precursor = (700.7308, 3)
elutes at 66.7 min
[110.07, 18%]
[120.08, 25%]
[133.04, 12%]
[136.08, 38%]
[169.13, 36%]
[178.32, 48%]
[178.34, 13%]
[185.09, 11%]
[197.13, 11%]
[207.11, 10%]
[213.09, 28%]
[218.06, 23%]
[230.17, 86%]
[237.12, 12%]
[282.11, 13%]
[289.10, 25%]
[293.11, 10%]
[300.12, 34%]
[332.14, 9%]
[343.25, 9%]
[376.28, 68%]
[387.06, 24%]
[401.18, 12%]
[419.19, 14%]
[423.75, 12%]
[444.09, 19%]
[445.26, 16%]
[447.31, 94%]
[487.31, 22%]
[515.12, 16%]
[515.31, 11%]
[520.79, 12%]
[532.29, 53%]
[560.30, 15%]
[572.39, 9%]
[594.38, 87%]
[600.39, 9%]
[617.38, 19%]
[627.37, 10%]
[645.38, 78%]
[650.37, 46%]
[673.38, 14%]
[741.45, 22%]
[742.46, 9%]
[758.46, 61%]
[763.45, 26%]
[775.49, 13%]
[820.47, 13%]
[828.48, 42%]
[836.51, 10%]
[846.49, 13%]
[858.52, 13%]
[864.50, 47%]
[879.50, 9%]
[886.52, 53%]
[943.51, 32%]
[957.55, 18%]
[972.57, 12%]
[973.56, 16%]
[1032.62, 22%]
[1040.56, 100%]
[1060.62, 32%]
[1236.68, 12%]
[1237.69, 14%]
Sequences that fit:
* YEK[TMT6plex]LTPVPDSFFAK[TMT6plex], very strong
PTMs: a TMT 6/10/11-plex tag on K3 and a TMT 6/10/11-plex tag on K14
Explained intensity: 60%
Bond coverage: 11 of 13
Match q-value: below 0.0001
Taxon: Homo sapiens
Precursor neutral mass: 2099.171 Da
Peak assignments: 1040.56 is y7, 447.31 is y2, 594.38 is y3, 230.17 is whole tag, 376.28 is y1, 864.50 is b5, 650.37 is b3, 828.48 is y5, 136.08 is imm. Y, 169.13 is PV-CO internal, 300.12 is PDS internal, 1060.62 is b7, 943.51 is y6, 213.09 is PD internal, 763.45 is b4, 120.08 is imm. F, 741.45 is y4, 487.31 is EK[TMT6plex] internal, 1032.62 is a7, 1237.69 is y9 iso1, 846.49 is b5-H2O, 282.11 is PDS-H2O internal, 1236.68 is y9, 520.79 is y7^2, 423.75 is b5-H2O^2, 185.09 is PD-CO internal, 197.13 is PV internal, 836.51 is a5, 293.11 is b2, 572.39 is K[TMT6plex]LT internal, 600.39 is EK[TMT6plex]L internal

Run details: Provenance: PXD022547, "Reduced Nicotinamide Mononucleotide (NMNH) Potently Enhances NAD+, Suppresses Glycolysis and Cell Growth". Source organism: Homo sapiens. The study tests whether reduced nicotinamide mononucleotide (NMNH) raises NAD+ and NADH more strongly than NMN and how it affects glycolysis, the TCA cycle and cell growth. Proteomics of human cultured cells treated with NMNH or control used TMT sixplex labelling, so each run holds a mix of conditions, apparently split into HPLC fractions. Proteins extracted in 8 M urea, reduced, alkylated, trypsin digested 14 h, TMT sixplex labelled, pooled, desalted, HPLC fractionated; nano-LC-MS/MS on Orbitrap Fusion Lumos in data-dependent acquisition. Sample details: material: cultured cells. The proteins had been digested by trypsin. Instrument: Orbitrap Fusion Lumos; fragmentation: HCD.